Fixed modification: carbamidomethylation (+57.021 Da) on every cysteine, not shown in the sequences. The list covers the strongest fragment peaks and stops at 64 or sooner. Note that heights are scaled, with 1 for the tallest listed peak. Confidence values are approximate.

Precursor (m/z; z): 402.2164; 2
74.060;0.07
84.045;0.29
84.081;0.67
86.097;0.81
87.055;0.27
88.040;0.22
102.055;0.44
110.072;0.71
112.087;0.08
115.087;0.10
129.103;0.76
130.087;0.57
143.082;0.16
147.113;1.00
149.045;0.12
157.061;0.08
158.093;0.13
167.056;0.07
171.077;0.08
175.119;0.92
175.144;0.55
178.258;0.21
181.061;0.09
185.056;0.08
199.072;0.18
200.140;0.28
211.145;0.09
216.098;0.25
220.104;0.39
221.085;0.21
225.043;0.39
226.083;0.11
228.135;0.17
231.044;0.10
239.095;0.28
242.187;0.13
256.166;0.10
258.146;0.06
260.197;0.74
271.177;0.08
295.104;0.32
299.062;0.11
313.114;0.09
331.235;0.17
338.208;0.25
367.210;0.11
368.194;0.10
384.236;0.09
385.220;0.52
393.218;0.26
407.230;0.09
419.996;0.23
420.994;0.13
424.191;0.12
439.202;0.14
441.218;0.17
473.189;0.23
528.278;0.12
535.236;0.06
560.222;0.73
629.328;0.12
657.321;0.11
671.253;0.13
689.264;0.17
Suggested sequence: KAAGAEEK
Probability correct: 0.60
Peaks accounted for: 84.045 [imm. E-H2O], 84.081 [imm. K-NH3], 102.055 [imm. E], 129.103 [y1-H2O], 130.087 [y1-NH3], 147.113 [y1], 200.140 [b2], 258.146 [y2-H2O], 271.177 [b3], 528.278 [b6], 629.328 [a7], 657.321 [b7]

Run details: Sample source (organism): Homo sapiens. Conditions of this sample: material: cell lysate affinity pull-down; extract: anti-HA pull-down. Protein cleavage by trypsin. Fragmentation was carried out by HCD, with Orbitrap Fusion Lumos as the instrument.